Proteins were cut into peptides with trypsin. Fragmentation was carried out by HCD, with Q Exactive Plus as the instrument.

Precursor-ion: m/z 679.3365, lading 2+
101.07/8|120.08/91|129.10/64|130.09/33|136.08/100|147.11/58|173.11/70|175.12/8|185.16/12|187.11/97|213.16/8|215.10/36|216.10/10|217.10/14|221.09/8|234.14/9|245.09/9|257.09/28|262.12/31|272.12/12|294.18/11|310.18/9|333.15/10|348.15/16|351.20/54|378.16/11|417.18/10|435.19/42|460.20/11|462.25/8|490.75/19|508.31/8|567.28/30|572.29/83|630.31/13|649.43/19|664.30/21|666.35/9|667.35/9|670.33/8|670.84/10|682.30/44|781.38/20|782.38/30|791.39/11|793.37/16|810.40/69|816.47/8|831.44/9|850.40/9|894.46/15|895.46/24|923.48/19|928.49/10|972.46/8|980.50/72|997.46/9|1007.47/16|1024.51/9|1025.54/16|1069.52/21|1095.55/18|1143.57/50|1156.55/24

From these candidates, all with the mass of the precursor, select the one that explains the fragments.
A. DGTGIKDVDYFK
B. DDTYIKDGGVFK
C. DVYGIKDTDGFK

Answer: C
Totals of matched b and y ions: 2 for A, 2 for B and 16 for C.

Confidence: 99%
Fragment matches:
m/z 147.11: y_1 +K
m/z 294.18: y_2 +F
m/z 351.20: y_3 +G
m/z 567.28: y_5 +TD
m/z 682.30: y_6 +D
m/z 810.40: y_7 +K
m/z 923.48: y_8 +I
m/z 980.50: y_9 +G
m/z 490.75: y_9++
m/z 1143.57: y_10 +Y
m/z 572.29: y_10++
m/z 215.10: b_2 +DV
m/z 378.16: b_3 +Y
m/z 435.19: b_4 +G
m/z 791.39: b_7 +IKD
m/z 1007.47: b_9 +TD
m/z 129.10: y_1-H2O
m/z 130.09: y_1-NH3
m/z 664.30: y_6-H2O
m/z 793.37: y_7-NH3
m/z 417.18: b_4-H2O
m/z 187.11: a_2
m/z 670.33: parent-H2O++
m/z 221.09: int. YG
m/z 460.20: int. KDTD
m/z 120.08: imm. F
m/z 136.08: imm. Y
m/z 670.84: parent-H2O++ 13C